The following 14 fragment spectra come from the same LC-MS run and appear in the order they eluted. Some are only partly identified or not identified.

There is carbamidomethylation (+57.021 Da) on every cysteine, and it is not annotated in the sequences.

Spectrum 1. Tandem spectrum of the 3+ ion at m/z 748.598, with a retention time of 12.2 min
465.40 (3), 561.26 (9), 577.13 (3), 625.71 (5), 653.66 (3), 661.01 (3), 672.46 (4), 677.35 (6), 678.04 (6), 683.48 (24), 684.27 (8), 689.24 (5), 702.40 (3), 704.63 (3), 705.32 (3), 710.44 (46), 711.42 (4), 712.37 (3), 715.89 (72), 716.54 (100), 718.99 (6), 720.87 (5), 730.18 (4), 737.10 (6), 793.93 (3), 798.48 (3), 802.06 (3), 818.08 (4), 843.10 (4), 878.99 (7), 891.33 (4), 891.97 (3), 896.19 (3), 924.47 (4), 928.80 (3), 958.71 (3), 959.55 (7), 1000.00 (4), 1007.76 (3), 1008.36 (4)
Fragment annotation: 718.99 -> y12^2+ | 924.47 -> y15^2+ +DES[+79.9663] | 683.48 -> b11^2+ | 891.33 -> b15^2+ | 689.24 -> y5-H2O | 577.13 -> b10-H3PO4^2+ | 561.26 -> y9^2+ or y4-NH3 | 715.89 -> p-H3PO4^3+
Best hit: TKS[+79.9663]DES[+79.9663]GEEKNGDEDCQR, 90%; else T[+79.9663]KSDES[+79.9663]GEEKNGDEDCQR, 10%
Same sequence; the site is what is uncertain.
Matched intensity: 32% | Neutral mass: 2242.772 Da

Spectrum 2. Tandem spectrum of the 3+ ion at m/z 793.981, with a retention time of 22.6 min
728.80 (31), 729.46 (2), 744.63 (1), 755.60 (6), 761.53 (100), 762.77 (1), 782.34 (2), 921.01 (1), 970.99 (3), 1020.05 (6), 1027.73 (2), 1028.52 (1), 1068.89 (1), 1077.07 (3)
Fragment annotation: 1077.07 -> y17^2+ | 1020.05 -> b17-H3PO4^2+ | 761.53 -> p-H3PO4^3+
Best hit: VQS[+79.9663]QEETRS[+79.9663]DEEDRASEPK, 25%; else VQS[+79.9663]QEETRSDEEDRAS[+79.9663]EPK, 15%; else VQSQEETRS[+79.9663]DEEDRAS[+79.9663]EPK, 5%; else other, 55%
Same sequence; the site is what is uncertain.
Neutral mass: 2378.921 Da

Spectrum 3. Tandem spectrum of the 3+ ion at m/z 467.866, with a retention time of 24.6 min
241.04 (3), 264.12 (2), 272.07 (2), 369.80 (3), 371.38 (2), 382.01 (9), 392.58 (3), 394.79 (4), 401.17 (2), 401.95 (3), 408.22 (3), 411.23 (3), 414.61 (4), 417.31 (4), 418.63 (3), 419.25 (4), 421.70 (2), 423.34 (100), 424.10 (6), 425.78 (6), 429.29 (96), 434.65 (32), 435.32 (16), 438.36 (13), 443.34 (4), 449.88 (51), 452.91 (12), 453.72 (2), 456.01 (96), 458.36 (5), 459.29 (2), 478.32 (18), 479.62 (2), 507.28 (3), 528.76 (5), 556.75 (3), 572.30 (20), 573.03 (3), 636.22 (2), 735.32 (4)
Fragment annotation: 272.07 -> y2 +PR | 371.38 -> y3 +V | 394.79 -> y6^2+ +CTR | 478.32 -> y7^2+ +S[+79.9663] | 528.76 -> y8^2+ +T | 572.30 -> y9^2+ +S | 382.01 -> y9^3+ | 438.36 -> b7^2+ | 241.04 -> b2-H2O | 435.32 -> p-H3PO4^3+
Best hit: EESTS[+79.9663]CTRVPR, 60%; else EESTSCT[+79.9663]RVPR, 25%; else EEST[+79.9663]SCTRVPR, 10%
Same sequence; the site is what is uncertain.
Neutral mass: 1400.576 Da

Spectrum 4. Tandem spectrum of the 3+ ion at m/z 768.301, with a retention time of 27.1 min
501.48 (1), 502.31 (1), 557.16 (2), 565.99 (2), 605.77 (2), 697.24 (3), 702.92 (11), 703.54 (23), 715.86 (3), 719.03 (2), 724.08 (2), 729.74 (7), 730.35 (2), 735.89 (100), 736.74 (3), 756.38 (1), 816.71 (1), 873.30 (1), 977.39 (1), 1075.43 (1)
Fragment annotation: 715.86 -> y12^2+ | 1075.43 -> b9 | 605.77 -> y10-H2O^2+ | 977.39 -> b9-H3PO4 | 735.89 -> p-H3PO4^3+
Best hit: ARIYS[+79.9663]SDSDEGS[+79.9663]EEDKAQR, 55%; else ARIY[+79.9663]SSDSDEGS[+79.9663]EEDKAQR, 15%; else ARIYSS[+79.9663]DSDEGS[+79.9663]EEDKAQR, 15%; else other, 15%
Same sequence; the site is what is uncertain.
Neutral mass: 2301.881 Da

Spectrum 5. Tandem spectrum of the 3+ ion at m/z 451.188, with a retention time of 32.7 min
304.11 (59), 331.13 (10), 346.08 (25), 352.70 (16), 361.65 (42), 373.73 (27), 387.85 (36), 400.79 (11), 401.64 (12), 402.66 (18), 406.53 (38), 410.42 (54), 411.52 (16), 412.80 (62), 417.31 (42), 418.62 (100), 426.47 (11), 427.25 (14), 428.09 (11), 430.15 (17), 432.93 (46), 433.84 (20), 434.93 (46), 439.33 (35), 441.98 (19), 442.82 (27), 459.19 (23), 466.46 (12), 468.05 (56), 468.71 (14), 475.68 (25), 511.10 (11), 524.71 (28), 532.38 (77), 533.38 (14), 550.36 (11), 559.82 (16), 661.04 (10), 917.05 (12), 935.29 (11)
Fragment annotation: 304.11 -> y2 +ER | 417.31 -> y3 +L | 532.38 -> y4 +D | 331.13 -> y5^2+ +E | 346.08 -> b6^2+ | 935.29 -> b8 +ED | 468.05 -> b8^2+ | 524.71 -> b9^2+ +L | 361.65 -> b7-H3PO4^2+ | 459.19 -> b8-H2O^2+ | 475.68 -> b9-H3PO4^2+ | 418.62 -> p-H3PO4^3+ | 533.38 -> y4 isotope
Best hit: AHSS[+79.9663]LDEDLER, 45%; else AHS[+79.9663]SLDEDLER, 40%
Same sequence; the site is what is uncertain.
Neutral mass: 1350.542 Da

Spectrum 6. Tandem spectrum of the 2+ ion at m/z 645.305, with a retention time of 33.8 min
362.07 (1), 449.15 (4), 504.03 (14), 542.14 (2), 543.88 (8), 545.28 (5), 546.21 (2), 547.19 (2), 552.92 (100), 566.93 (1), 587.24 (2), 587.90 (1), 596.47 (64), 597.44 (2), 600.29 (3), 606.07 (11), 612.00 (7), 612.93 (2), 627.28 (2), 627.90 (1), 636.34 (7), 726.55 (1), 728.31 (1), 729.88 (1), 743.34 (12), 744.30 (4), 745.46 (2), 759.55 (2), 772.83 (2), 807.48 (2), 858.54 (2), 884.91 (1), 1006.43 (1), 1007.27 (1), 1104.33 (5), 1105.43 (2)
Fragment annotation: 545.28 -> y4 | 743.34 -> y6 +PT | 1104.33 -> y9 +PPS[+79.9663] | 552.92 -> y9^2+ | 547.19 -> b5 | 1006.43 -> y9-H3PO4 | 543.88 -> y9-H2O^2+ | 449.15 -> b5-H3PO4 | 504.03 -> y9-H3PO4^2+ or y8^2+ | 596.47 -> p-H3PO4^2+ | 636.34 -> p-H2O^2+ | 1105.43 -> y9 isotope
Best hit: GKPPS[+79.9663]PTPWSR, 98%
Matched intensity: 79% | Neutral mass: 1288.595 Da

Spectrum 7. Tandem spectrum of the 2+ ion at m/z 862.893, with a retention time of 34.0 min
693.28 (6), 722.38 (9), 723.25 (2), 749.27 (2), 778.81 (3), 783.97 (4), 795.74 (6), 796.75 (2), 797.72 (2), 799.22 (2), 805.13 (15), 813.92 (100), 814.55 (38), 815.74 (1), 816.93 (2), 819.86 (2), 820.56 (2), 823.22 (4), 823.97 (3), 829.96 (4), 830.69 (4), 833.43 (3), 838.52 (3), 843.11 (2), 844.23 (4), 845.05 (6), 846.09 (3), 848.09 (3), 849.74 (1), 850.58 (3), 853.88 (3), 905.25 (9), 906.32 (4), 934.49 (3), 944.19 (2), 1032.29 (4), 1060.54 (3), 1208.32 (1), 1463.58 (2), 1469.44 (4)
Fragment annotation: 693.28 -> y6 | 905.25 -> y8 +PD | 1469.44 -> y14 | 1032.29 -> b10 | 1463.58 -> b14 | 722.38 -> b8-H3PO4 | 934.49 -> b10-H3PO4 | 813.92 -> p-H3PO4^2+ | 853.88 -> p-H2O^2+ | 723.25 -> b8-H3PO4 isotope | 906.32 -> y8 isotope
Best hit: VRGPVSGS[+79.9663]PDSMNVSR, 75%; else VRGPVS[+79.9663]GSPDSMNVSR, 15%
Same sequence; the site is what is uncertain.
Neutral mass: 1723.771 Da

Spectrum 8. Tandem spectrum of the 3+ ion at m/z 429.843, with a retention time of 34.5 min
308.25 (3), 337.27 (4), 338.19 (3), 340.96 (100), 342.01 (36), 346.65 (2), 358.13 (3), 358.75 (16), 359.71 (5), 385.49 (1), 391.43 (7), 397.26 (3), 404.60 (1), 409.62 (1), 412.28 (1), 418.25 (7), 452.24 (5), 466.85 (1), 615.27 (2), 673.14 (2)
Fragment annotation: 452.24 -> y3 +NYR | 615.27 -> y4 +Y | 308.25 -> y4^2+ | 337.27 -> b5^2+
Best hit: S[+79.9663]RSFDYNYR, 45%; else SRS[+79.9663]FDYNYR, 45%
Same sequence; the site is what is uncertain.
Neutral mass: 1286.507 Da

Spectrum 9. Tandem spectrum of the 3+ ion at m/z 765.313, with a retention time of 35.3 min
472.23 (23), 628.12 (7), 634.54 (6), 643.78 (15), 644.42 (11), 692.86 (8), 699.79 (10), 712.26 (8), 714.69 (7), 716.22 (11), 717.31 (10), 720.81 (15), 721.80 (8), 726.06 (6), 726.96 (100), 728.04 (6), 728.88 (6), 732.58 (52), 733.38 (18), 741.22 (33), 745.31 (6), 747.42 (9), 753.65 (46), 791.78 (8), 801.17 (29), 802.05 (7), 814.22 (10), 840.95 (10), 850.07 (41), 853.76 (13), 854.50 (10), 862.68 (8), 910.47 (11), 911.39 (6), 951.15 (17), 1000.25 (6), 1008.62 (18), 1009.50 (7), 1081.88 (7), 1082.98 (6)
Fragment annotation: 472.23 -> y4 | 910.47 -> y8 | 850.07 -> y15^2+ | 951.15 -> y17^2+ +TT | 1008.62 -> y18^2+ +D | 1081.88 -> y19^2+ +F | 692.86 -> b12^2+ | 741.22 -> b13^2+ +P | 840.95 -> y15-H2O^2+ | 643.78 -> b12-H3PO4^2+ | 862.68 -> b16-H3PO4^2+ | 801.17 -> y14^2+ or y15-H3PO4^2+ | 732.58 -> p-H3PO4^3+
Best hit: MFDTTPHSGRSS[+79.9663]PSSS[+79.9663]PSLR, 45%; else MFDTTPHSGRS[+79.9663]SPSSS[+79.9663]PSLR, 15%; else MFDTTPHS[+79.9663]GRSSPSSS[+79.9663]PSLR, 10%; else MFDTTPHSGRSS[+79.9663]PSS[+79.9663]SPSLR, 5%; else other, 25%
Same sequence; the site is what is uncertain.
Neutral mass: 2292.917 Da

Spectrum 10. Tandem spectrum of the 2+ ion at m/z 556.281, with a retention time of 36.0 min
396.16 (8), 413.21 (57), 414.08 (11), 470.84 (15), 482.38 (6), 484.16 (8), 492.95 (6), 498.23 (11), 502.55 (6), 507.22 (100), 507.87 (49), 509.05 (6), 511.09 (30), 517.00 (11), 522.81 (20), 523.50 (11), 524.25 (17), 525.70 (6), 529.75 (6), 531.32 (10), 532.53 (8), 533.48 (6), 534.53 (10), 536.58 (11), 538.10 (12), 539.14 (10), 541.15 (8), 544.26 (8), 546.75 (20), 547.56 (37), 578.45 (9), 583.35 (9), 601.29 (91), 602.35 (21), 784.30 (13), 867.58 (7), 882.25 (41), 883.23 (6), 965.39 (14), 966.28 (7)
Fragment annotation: 601.29 -> y5 | 882.25 -> y7 +NS[+79.9663] | 511.09 -> b4 | 965.39 -> b8 | 784.30 -> y7-H3PO4 | 413.21 -> b4-H3PO4 | 867.58 -> b8-H3PO4 | 507.22 -> p-H3PO4^2+ | 547.56 -> p-H2O^2+ | 414.08 -> b4-H3PO4 isotope | 602.35 -> y5 isotope | 883.23 -> y7 isotope | 966.28 -> b8 isotope
Best hit: TKNS[+79.9663]PPFLK, 90%
Matched intensity: 59% | Neutral mass: 1110.547 Da

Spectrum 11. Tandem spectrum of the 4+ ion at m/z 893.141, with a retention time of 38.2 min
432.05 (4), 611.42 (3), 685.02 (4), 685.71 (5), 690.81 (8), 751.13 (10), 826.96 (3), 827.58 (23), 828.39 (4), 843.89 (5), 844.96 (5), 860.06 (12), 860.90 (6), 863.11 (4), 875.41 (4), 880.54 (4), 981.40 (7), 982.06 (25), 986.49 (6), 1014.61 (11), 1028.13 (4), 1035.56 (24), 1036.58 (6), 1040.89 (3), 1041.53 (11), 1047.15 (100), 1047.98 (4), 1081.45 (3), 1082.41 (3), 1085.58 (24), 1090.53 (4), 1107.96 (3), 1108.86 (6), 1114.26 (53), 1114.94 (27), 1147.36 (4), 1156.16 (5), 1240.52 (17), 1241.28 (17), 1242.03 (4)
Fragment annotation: 1035.56 -> y18^2+ | 827.58 -> y22^3+ | 1014.61 -> y27^3+ | 1047.15 -> y28^3+ +P | 1085.58 -> y29^3+ +D | 1114.26 -> y30^3+ +S | 432.05 -> b4 | 1090.53 -> b10 | 751.13 -> b14^2+ | 986.49 -> y18-H3PO4^2+ | 1240.52 -> y22^2+ or b12-H2O | 1241.28 -> b23-H3PO4^2+ or y23-H3PO4^2+
Best hit: NDSDPVPEHVPAELPEEKTES[+79.9663]PTQPSDTDKNS, 60%; else NDSDPVPEHVPAELPEEKT[+79.9663]ESPTQPSDTDKNS, 5%; else NDSDPVPEHVPAELPEEKTESPT[+79.9663]QPSDTDKNS, 5%; else NDSDPVPEHVPAELPEEKTESPTQPS[+79.9663]DTDKNS, 5%; else other, 25%
Same sequence; the site is what is uncertain.
Neutral mass: 3568.535 Da

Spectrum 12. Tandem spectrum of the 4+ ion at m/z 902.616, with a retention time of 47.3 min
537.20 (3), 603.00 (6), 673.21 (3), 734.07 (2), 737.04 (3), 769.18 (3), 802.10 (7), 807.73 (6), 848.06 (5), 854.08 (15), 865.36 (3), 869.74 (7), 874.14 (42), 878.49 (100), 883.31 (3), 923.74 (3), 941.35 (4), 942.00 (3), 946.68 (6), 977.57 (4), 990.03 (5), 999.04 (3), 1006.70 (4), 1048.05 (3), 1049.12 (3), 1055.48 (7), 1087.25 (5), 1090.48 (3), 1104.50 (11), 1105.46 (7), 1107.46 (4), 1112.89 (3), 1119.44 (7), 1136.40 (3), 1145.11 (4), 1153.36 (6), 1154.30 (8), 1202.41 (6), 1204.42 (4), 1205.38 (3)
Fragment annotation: 673.21 -> y5 | 1048.05 -> y16^2+ | 1104.50 -> y17^2+ +L | 1090.48 -> b10 | 1204.42 -> b11 +N | 941.35 -> y15-H3PO4^2+ | 999.04 -> y16-H3PO4^2+ | 1055.48 -> y17-H3PO4^2+ | 874.14 -> y22-H3PO4^3+ | 878.49 -> p-H3PO4^4+ | 1205.38 -> b11 isotope
Best hit: DSFDDRGPSLNPVLDYDHGS[+79.9663]RS[+79.9663]QESGYYDR, 30%; else DSFDDRGPSLNPVLDYDHGS[+79.9663]RSQES[+79.9663]GYYDR, 15%; else DSFDDRGPSLNPVLDYDHGSRS[+79.9663]QES[+79.9663]GYYDR, 15%; else DSFDDRGPSLNPVLDYDHGSRSQES[+79.9663]GY[+79.9663]YDR, 5%; else other, 35%
Same sequence; the site is what is uncertain.
Neutral mass: 3606.435 Da

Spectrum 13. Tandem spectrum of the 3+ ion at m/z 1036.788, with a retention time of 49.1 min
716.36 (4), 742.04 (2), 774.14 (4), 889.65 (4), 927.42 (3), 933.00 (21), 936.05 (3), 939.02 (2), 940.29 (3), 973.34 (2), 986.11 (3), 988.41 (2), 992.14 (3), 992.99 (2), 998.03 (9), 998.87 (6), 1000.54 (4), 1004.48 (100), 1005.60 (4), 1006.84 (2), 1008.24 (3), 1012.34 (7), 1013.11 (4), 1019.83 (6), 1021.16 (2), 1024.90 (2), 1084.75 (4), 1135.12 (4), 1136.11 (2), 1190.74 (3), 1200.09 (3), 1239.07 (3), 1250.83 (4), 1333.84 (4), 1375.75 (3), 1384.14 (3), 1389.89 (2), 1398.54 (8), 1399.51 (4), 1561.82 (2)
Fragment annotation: 1000.54 -> y8 | 716.36 -> y12^2+ | 774.14 -> y13^2+ +D | 1084.75 -> y18^2+ | 1135.12 -> y19^2+ +T | 1398.54 -> y24-H3PO4^2+ | 933.00 -> y24-H3PO4^3+ | 1384.14 -> b24-H3PO4^2+ | 1004.48 -> p-H3PO4^3+
Best hit: TLLS[+79.9663]DTETECGCDDSKTDISWLKEPK, 55%; else TLLSDT[+79.9663]ETECGCDDSKTDISWLKEPK, 15%; else T[+79.9663]LLSDTETECGCDDSKTDISWLKEPK, 10%; else TLLSDTET[+79.9663]ECGCDDSKTDISWLKEPK, 10%
Same sequence; the site is what is uncertain.
Neutral mass: 3107.342 Da

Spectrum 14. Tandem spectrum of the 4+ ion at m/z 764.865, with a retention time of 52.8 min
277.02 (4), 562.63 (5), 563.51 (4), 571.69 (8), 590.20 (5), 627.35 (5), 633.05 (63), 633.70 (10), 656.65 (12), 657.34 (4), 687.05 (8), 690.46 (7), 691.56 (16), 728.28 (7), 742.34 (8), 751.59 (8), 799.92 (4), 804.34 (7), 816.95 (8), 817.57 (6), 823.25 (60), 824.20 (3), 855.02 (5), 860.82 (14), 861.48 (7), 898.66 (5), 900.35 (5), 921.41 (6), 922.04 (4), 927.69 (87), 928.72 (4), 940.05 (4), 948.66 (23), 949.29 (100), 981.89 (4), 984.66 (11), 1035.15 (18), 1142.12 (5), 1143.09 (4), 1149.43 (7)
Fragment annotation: 799.92 -> y13^2+ | 571.69 -> y14^3+ +N | 949.29 -> y16^2+ +PS | 633.05 -> y16^3+ | 984.66 -> y17^2+ +A | 656.65 -> y17^3+ | 1035.15 -> y18^2+ +T | 823.25 -> y22^3+ | 860.82 -> y23^3+ +L | 898.66 -> y24^3+ +L | 927.69 -> y25^3+ +S | 981.89 -> y26^3+ +Y | 277.02 -> b2 +LY | 590.20 -> b5 +SLL | 940.05 -> y16-H2O^2+ | 742.34 -> b7-H2O
Best hit: LYSLLGIDLTAPSNNSSPRDS[+79.9663]PCKENK, 45%; else LYSLLGIDLTAPSNNSS[+79.9663]PRDSPCKENK, 30%; else LYSLLGIDLTAPSNNS[+79.9663]SPRDSPCKENK, 10%; else LYSLLGIDLTAPS[+79.9663]NNSSPRDSPCKENK, 10%
Same sequence; the site is what is uncertain.
Neutral mass: 3055.431 Da

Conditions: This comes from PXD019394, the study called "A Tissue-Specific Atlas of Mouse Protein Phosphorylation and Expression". Biological source: Mus musculus. Part of a tissue atlas of mouse protein expression and phosphorylation across nine tissues. These runs hold brain protein expression profiled by GeLC-MS, with 12 gel slices, and testis phosphoproteome profiled by SCX fractionation and IMAC enrichment, with 12 fractions each injected twice. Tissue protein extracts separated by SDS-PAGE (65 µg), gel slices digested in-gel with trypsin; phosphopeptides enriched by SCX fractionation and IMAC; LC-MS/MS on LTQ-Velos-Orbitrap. The proteins had been digested by trypsin. How were the ions fragmented? By CID. Fragment m/z values are accurate only to about 0.5.